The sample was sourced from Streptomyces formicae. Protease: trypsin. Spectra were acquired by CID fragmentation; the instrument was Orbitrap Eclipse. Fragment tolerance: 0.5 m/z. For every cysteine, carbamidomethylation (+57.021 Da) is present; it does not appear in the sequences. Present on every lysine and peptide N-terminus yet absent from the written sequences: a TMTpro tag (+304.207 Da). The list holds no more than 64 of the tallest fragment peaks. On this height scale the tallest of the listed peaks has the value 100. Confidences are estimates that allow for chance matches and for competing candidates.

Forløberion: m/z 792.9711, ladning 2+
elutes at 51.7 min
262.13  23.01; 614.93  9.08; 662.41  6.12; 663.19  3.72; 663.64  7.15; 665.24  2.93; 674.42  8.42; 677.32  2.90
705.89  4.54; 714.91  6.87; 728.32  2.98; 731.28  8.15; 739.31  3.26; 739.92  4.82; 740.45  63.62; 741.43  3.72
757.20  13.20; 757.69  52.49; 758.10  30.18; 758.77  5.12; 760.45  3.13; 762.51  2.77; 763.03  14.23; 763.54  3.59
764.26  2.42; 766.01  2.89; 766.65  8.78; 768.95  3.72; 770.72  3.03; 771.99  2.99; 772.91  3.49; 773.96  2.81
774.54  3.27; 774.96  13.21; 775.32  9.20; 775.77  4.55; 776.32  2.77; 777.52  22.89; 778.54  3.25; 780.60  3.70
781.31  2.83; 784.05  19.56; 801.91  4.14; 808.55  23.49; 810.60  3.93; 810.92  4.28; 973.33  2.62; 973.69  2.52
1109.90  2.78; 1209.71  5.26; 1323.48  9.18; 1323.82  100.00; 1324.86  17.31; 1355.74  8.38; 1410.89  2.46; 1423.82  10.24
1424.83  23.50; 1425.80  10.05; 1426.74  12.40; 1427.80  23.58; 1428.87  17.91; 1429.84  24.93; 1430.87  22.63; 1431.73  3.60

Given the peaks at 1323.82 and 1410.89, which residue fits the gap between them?
Spacing 87.07 -> serine (S), residue mass 87.03.

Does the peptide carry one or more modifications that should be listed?
No.

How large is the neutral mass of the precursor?
Taking the proton mass 1.00728 off the m/z and then multiplying by 2 gives 1583.928 Da.

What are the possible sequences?
AKPGFVDSR
Match confidence: 95%

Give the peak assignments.
262.13 (y2), 760.45 (y7-NH3), 777.52 (y7), 778.54 (y7 isotope), 780.60 (a2), 784.05 (p-H2O^2), 808.55 (b2), 1209.71 (y8), 1323.82 (b7), 1324.86 (b7 isotope), 1410.89 (b8)

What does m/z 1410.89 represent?
m/z 1410.89 is labelled b8, which refers to the first 8 residues (AKPGFVDS), charge 1+.

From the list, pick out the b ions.
b2, b7 and b8.

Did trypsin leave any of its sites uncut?
No missed sites.

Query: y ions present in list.
y2, y7 and y8.